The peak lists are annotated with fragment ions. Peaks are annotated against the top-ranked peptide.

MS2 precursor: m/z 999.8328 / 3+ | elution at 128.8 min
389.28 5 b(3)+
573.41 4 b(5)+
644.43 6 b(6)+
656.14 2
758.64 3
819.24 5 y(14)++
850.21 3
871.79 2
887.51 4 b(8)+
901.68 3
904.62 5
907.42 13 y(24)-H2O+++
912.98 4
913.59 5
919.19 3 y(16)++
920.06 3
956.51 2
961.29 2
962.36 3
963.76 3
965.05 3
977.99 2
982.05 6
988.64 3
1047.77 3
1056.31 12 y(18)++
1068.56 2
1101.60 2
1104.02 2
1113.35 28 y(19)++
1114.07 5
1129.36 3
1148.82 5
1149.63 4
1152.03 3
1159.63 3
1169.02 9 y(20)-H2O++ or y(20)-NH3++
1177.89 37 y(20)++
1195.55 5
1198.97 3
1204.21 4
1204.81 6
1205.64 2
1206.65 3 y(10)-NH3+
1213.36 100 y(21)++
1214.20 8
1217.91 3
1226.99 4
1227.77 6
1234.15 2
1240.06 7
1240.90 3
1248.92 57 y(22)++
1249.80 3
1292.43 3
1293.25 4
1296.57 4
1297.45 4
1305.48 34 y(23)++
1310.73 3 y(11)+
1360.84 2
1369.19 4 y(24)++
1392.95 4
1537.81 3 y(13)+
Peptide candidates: {"FLQLAAENNC(cam)TVVNLSSSSNYFHLLR": "90%"}
Modifications: carbamidomethylation on C10
Molecular formula: C132H205N37O41S
Precursor error: -1.6 ppm
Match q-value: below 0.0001
Protein's organism: Staphylococcus aureus
Observed mass: 2996.477 Da

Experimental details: The origin of the sample is Staphylococcus aureus subsp. aureus str. Newman. Digest: trypsin. Peptides were fragmented with CID. Fragment tolerance: 0.5 m/z.